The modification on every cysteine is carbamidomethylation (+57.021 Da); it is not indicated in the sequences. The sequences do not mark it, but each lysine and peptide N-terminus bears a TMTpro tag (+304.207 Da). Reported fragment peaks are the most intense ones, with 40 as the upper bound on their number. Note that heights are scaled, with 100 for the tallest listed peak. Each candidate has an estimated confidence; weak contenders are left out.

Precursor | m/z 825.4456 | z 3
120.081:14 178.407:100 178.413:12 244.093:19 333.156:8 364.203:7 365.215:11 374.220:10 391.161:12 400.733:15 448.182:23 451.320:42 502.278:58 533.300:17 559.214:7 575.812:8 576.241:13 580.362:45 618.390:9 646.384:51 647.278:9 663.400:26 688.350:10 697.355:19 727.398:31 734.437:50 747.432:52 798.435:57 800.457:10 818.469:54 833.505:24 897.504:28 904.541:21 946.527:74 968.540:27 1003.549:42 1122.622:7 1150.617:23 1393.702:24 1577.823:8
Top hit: NNITAQGFQDIAVAM(ox)EK
Confidence: high
Alternatives: none in contention
Modifications: oxidation on M15
Elemental formula: C95[13C]14H178N24[15N]4O34S
Theoretical neutral mass: 2473.3132 Da
Mass error: +0.7 ppm
Share of listed intensity explained: 75%
Bonds covered: 14 of 16
Taxon: Homo sapiens
Measured neutral mass: 2473.315 Da
Marked peaks: y1 = 451.320, y2 = 580.362, y3 = 727.398, y3^2+ = 364.203, y4 = 798.435, y5 = 897.504, y6 = 968.540, b2 = 533.300, b3 = 646.384, b4 = 747.432, b5 = 818.469, b6 = 946.527, b7 = 1003.549, b8 = 1150.617, b10 = 1393.702, b12 = 1577.823, y3-CH4SO = 663.400, y4-CH4SO = 734.437, y5-CH4SO = 833.505, y6-CH4SO = 904.541, b5-H2O = 800.457, a3 = 618.390, a8 = 1122.622, internal QD = 244.093, internal QGF = 333.156, internal FQD = 391.161, internal GFQD = 448.182, immonium F = 120.081

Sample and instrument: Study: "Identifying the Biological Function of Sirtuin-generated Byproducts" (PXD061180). Sample source (organism): Homo sapiens. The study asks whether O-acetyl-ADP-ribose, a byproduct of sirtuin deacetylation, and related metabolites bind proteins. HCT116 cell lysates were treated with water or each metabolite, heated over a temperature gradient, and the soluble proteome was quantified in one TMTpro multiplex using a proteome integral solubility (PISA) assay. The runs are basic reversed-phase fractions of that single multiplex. Digestion: trypsin. Spectra from Orbitrap Fusion Lumos, fragmentation method HCD.